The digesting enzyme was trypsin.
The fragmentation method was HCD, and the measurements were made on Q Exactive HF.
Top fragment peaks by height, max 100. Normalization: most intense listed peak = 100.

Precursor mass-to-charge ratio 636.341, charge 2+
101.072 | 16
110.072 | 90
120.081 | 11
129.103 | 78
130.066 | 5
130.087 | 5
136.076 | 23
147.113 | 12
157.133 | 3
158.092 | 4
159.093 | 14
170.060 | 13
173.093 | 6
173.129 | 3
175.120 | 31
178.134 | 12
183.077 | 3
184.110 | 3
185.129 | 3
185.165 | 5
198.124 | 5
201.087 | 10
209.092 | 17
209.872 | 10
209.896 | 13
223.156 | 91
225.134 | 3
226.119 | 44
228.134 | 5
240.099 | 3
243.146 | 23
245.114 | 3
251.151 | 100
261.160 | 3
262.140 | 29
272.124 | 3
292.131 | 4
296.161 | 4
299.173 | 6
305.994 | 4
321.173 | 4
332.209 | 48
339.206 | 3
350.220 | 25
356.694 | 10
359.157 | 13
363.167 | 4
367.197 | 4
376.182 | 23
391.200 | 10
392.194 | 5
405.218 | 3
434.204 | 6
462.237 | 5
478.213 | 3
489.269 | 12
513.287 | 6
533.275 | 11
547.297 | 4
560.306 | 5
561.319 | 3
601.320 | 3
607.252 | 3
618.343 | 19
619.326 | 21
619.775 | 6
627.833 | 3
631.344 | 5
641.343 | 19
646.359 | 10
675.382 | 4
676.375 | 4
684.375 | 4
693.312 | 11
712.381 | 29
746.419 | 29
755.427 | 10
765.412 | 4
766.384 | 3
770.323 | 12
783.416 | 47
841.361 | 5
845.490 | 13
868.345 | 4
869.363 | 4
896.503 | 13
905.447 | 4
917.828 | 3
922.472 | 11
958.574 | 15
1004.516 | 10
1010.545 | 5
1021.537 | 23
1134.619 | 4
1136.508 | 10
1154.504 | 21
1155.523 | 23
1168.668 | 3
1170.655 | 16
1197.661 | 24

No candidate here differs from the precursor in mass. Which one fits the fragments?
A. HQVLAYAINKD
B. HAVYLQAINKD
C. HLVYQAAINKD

HLVYQAAINKD, labeled C.

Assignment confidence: very high
Assignments:
| m/z | ion |
|---|---|
| 262.140 | y2 +KD |
| 376.182 | y3 +N |
| 489.269 | y4 +I |
| 560.306 | y5 +A |
| 631.344 | y6 +A |
| 922.472 | y8 +YQ |
| 1021.537 | y9 +V |
| 1134.619 | y10 +L |
| 251.151 | b2 +HL |
| 350.220 | b3 +V |
| 513.287 | b4 +Y |
| 641.343 | b5 +Q |
| 321.173 | b5^2 |
| 712.381 | b6 +A |
| 356.694 | b6^2 |
| 783.416 | b7 +A |
| 896.503 | b8 +I |
| 1010.545 | b9 +N |
| 245.114 | y2-NH3 |
| 359.157 | y3-NH3 |
| 905.447 | y8-NH3 |
| 1004.516 | y9-NH3 |
| 332.209 | b3-H2O |
| 765.412 | b7-H2O |
| 766.384 | b7-NH3 |
| 223.156 | a2 |
| 755.427 | a7 |
| 627.833 | prec-NH3^2 |
| 157.133 | int. AI-CO |
| 185.129 | int. AI |
| 228.134 | int. IN |
| 243.146 | int. NK |
| 292.131 | int. YQ |
| 299.173 | int. AIN |
| 363.167 | int. YQA |
| 391.200 | int. VYQ |
| 434.204 | int. YQAA |
| 462.237 | int. VYQA |
| 101.072 | Q immonium |
| 110.072 | H immonium |
| 136.076 | Y immonium |